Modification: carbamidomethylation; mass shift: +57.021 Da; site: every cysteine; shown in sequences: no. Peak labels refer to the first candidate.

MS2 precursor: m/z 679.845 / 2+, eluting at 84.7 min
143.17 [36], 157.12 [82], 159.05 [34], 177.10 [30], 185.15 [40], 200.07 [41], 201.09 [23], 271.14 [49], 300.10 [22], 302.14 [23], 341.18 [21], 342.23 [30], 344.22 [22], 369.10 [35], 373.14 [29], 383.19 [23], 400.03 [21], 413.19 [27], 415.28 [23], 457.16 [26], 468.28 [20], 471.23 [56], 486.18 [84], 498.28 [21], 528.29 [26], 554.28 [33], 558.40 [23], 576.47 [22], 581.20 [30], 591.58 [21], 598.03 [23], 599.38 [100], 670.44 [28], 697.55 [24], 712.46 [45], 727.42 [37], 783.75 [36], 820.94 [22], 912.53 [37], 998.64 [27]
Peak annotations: 177.10 [y2], 576.47 [y6], 185.15 [b2], 300.10 [b3], 415.28 [b4], 486.18 [b5], 599.38 [b6], 712.46 [b7], 912.53 [b9], 468.28 [b5-H2O], 581.20 [b6-H2O], 157.12 [a2]
Possible identities: {"AIDDALLAEAQAAS": 0.99}
Formula: C57H95N15O23
Share of listed intensity explained: 40%
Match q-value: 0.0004
Neutral mass: 1357.675 Da

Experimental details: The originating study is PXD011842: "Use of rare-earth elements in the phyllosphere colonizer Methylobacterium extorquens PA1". The sample derives from Methylorubrum extorquens PA1. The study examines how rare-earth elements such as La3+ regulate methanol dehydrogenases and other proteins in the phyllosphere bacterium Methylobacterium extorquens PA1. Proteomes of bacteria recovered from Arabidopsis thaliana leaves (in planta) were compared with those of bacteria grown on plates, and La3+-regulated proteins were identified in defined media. Digested with trypsin. For these measurements the instrument was Orbitrap Fusion and fragmentation was done by HCD. Fragment tolerance: 0.5 m/z.